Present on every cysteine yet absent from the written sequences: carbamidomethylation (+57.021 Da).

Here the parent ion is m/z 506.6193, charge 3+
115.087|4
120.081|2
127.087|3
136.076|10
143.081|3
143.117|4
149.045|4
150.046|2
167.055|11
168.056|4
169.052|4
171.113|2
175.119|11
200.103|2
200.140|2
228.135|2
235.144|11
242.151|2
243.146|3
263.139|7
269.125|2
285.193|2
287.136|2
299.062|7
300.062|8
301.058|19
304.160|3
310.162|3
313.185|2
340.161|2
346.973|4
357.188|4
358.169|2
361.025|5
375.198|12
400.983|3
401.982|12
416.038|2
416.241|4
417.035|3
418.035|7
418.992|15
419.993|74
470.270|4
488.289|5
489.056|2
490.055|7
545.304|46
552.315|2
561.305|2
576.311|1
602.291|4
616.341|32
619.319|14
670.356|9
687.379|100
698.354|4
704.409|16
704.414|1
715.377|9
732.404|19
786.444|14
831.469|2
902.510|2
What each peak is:
175.119  y1+
304.160  y2+
375.198  y3+
545.304  y5+
616.341  y6+
687.379  y7+
786.444  y8+
263.139  b2+
619.319  b5+
310.162  b5++
732.404  b6+
831.469  b7+
416.241  b7++
902.510  b8+
287.136  y2-NH3+
357.188  y3-H2O+
358.169  y3-NH3+
470.270  y4-H2O+
670.356  y7-NH3+
602.291  b5-NH3+
715.377  b6-NH3+
235.144  a2+
704.409  a6+
115.087  internal-AA-CO
143.081  internal-AA
143.117  internal-VA-CO
171.113  internal-VA
200.103  internal-AAG
200.140  internal-NI-CO
228.135  internal-NI
242.151  internal-VAA
243.146  internal-AK[+43.0058]
313.185  internal-AAGL
136.076  Y immonium
Candidate: YVAK[+43.0058]NIVAAGLAER
Conf.: probable, 85%
Other candidates: nothing close
Chemical formula: C67H112N20O20
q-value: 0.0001
Protein match: S-adenosylmethionine synthase (metK, Q9I5Z0)
Protein positions: 282-295
Neutral mass: 1516.836 Da

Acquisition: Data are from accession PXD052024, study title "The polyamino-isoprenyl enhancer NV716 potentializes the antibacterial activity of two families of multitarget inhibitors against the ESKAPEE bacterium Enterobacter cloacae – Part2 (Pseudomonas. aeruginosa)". Sample from Pseudomonas aeruginosa BWHPSA046. The sample: strain: PAO1; material: total cell lysate; extract: streptavidin enrichment of desthiobiotin-clicked proteins. The enzyme used for digestion was trypsin. The mass spectrometer used for acquisition was Q Exactive Plus. Fragment m/z values are singly charged equivalents where a charge could be assigned, and as recorded otherwise.